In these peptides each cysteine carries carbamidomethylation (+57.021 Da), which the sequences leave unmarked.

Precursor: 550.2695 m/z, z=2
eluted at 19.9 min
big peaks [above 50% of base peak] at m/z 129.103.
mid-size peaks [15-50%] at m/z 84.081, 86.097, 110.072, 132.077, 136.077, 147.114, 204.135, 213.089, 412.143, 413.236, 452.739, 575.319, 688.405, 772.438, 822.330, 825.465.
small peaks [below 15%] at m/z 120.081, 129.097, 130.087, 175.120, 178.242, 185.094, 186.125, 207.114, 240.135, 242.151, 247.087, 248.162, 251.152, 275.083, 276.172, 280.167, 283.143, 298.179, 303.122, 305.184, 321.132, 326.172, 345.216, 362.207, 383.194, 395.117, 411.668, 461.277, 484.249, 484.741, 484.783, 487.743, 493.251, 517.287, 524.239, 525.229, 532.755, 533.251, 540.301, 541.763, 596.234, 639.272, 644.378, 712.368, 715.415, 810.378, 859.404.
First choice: NCHINVGTGK, 0.99
PTMs: only the fixed ones; Calculated mass: 1098.5240 Da; Mass error: +0.4 ppm; Intensity explained: 53%; Backbone bonds with an ion: 9 of 9; Protein: GDP-L-fucose synthase (fcl, A0A2D3L4I9); Location: 324-333; Protein's organism: Prevotella intermedia; Order not shown by the fragments: none
Fragment ions: {"129.103": "y1-H2O", "575.319": "y6", "825.465": "y8", "413.236": "y8++", "110.072": "imm(H)", "147.114": "y1", "84.081": "imm(K-NH3)", "688.405": "y7", "86.097": "imm(L/I)", "204.135": "y2", "412.143": "b3", "541.763": "precursor-NH3++", "493.251": "y9++", "362.207": "y4", "275.083": "b2", "130.087": "y1-NH3", "186.125": "y2-H2O", "305.184": "y3", "461.277": "y5", "525.229": "b4", "395.117": "b3-NH3", "639.272": "b5", "484.249": "y9-H2O++", "484.741": "y9-NH3++", "247.087": "a2"}

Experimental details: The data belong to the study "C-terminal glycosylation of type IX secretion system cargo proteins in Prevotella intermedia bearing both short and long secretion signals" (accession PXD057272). Source organism: Prevotella intermedia ATCC 25611 = DSM 20706. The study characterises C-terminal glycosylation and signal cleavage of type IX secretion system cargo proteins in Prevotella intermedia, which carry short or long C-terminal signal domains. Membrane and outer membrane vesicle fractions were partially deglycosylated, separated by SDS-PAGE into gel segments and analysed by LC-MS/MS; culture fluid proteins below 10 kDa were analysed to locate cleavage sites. The sample was digested using trypsin. Source instrument: Orbitrap Fusion Lumos.